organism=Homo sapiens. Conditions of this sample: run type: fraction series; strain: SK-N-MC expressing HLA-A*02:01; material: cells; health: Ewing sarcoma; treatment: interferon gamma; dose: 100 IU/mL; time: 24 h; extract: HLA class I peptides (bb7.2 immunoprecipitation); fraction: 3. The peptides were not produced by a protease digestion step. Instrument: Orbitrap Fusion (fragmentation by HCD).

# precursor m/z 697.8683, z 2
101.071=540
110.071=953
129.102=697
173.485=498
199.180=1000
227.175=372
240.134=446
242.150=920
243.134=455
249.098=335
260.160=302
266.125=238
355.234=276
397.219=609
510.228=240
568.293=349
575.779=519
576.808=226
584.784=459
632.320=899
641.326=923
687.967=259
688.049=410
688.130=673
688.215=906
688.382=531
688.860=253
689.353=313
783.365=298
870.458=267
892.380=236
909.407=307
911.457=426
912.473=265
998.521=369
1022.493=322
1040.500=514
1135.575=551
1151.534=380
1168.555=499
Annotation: y2 +QL = 260.160, y3 +H = 397.219, y6 +EEQ = 783.365, y7 +K = 911.457, y8 +E = 1040.500, y9 +Q = 1168.555, y9++ = 584.784, y10++ +L = 641.326, b2 +IL = 227.175, b3 +Q = 355.234, b7 = 870.458, b8 +Q = 998.521, b9 +H = 1135.575, b9++ = 568.293, b10++ +Q = 632.320, y2-H2O = 242.150, y2-NH3 = 243.134, y8-H2O = 1022.493, y9-NH3 = 1151.534, y9-H2O++ = 575.779, a2 = 199.180, parent-H2O++ = 688.860, parent-NH3++ = 689.353, int(QH) = 266.125, imm Q = 101.071, imm H = 110.071
Peptide: ILQEKEEQHQL (99%)
Chemical formula: C60H99N17O21
Theoretical neutral mass: 1393.7201 Da
Explained intensity: 68%
Bond coverage: 9 of 10
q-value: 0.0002
Protein: Eukaryotic translation initiation factor 3 subunit A (EIF3A, Q14152)
Position in protein: 542-552
Organism: Homo sapiens